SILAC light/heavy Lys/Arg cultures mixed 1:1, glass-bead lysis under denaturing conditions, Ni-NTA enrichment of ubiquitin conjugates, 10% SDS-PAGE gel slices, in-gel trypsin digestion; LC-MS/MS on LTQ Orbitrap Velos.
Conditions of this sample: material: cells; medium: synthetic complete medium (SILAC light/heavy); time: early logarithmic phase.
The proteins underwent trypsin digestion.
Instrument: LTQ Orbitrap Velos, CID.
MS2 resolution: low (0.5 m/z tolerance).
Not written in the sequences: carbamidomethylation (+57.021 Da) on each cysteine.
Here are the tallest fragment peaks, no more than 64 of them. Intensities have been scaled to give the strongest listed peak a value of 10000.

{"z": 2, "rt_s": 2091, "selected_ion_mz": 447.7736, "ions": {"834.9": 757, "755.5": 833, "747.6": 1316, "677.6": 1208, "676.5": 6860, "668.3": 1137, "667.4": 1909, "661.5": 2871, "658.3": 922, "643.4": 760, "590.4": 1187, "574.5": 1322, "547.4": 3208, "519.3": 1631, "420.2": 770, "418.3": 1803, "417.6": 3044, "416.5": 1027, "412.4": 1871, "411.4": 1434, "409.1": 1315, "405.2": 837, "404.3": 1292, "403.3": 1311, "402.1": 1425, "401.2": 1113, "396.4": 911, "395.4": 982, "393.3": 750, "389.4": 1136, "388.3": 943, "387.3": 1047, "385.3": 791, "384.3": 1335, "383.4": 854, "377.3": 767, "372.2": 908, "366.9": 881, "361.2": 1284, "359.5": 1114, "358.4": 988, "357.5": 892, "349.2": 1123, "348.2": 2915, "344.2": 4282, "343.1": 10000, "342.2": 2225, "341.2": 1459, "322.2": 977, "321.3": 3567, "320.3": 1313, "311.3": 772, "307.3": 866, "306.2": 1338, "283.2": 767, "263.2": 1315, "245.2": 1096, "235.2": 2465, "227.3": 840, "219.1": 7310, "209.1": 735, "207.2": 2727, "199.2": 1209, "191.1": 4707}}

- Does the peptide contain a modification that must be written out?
  Yes, the peptide has a heavy SILAC label on K8.

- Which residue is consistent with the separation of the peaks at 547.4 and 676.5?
  The residue matching the gap of 129.1 is glutamate (E), residue mass 129.0.

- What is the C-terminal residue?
  Lysine, i.e. K.

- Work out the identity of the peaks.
  a_2 at 191.1, b_2 at 219.1, a_3 at 320.3, y_3 at 321.3, b_3 at 348.2, y_5 at 547.4, b_5 at 574.5, a_6 at 643.4, y_6 at 676.5, y_6 isotope at 677.6, y_7 at 747.6

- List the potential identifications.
  FAEIIPAK[+6.0201]
Est. probability: 0.95
Alternatives: n/a

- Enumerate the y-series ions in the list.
  y3, y5, y6 and y7.

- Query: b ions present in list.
  b2, b3 and b5.

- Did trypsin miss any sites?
  None present.

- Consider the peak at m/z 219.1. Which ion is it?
  The ion b_2 gives the peak at m/z 219.1; it corresponds to the first 2 residues (FA), charge 1+.